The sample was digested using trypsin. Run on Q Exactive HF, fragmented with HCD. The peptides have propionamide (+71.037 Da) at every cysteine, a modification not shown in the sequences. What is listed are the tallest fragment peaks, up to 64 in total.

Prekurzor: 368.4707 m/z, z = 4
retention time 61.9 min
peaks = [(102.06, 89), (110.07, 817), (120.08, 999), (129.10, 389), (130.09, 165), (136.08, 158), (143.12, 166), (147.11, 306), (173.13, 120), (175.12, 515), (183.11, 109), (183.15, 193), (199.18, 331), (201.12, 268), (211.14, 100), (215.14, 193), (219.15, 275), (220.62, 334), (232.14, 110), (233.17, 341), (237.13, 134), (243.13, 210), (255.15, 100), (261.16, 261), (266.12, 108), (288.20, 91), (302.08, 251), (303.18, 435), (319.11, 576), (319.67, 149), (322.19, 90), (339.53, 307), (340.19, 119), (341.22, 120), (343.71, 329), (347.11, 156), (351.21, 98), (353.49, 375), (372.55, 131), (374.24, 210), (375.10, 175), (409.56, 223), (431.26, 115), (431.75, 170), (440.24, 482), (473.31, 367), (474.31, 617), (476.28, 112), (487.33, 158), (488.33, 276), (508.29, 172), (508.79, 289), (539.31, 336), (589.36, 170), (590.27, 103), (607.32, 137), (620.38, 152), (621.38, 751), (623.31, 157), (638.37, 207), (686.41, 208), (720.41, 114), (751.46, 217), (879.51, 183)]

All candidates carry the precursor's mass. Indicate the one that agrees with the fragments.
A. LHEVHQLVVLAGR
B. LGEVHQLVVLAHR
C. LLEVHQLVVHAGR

C fits best.

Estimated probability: 0.99
Explained peaks: immonium E (102.06), immonium H (110.07), y(1) (175.12), a(2) (199.18), y(4)^2 (220.62), y(2) (232.14), int HAG (266.12), y(3) (303.18), y(9)^3 (339.53), int QLV (341.22), y(10)^3 (372.55), y(8)-17^2 (431.75), y(4) (440.24), y(9)^2 (508.79), y(5) (539.31), b(6) (720.41), y(7) (751.46), y(8) (879.51)